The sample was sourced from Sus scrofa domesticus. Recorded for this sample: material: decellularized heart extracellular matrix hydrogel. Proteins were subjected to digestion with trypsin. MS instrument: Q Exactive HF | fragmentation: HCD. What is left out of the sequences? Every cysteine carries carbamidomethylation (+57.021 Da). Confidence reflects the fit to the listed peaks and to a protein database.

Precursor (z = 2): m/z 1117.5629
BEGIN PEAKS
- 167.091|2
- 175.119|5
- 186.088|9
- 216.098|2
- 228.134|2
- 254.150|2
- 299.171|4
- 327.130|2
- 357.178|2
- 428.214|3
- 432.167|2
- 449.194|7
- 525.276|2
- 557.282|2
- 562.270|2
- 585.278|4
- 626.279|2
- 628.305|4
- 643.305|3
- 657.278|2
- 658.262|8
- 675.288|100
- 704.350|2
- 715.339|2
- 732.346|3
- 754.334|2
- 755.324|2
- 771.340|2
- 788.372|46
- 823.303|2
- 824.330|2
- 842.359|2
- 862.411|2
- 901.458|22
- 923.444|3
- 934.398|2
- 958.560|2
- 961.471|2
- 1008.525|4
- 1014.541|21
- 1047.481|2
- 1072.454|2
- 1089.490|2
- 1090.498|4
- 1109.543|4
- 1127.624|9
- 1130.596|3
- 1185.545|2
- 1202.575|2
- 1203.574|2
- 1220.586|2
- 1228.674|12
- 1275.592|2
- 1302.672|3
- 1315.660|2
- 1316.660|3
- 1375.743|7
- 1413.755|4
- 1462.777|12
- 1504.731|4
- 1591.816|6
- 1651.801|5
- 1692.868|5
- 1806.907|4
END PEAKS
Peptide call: ANIENTESFTLLIIPECNR
ID confidence: secure
Mods: only the fixed ones; Elemental formula: C96H156N26O33S; Theoretical neutral mass: 2233.1049 Da; Precursor mass error: +2.8 ppm; Backbone bonds with an ion: 15 of 18; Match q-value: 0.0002; Neutral mass: 2233.111 Da; Residues the ladder does not order: A1-N2, P15-E16, C17-N18
What each peak is:
y1 +R	175.119
y3 +CN	449.194
y5 +PE	675.288
y6 +I	788.372
y7 +I	901.458
y8 +L	1014.541
y9 +L	1127.624
y10 +T	1228.674
y11 +F	1375.743
y12 +S	1462.777
y13 +E	1591.816
y14 +T	1692.868
y15 +N	1806.907
b2 +AN	186.088
b3 +I	299.171
b4 +E	428.214
b6 +NT	643.305
b11	1220.586
y3-NH3	432.167
y5-H2O	657.278
y5-NH3	658.262
y6-NH3	771.340
b6-NH3	626.279
b7-H2O	754.334
b7-NH3	755.324
b8-NH3	842.359
b10-H2O	1089.490
b11-H2O	1202.575
b12-H2O	1315.660
internal NT	216.098
internal NI	228.134
internal NIE	357.178
b11-H2O iso1	1203.574
b12-H2O iso1	1316.660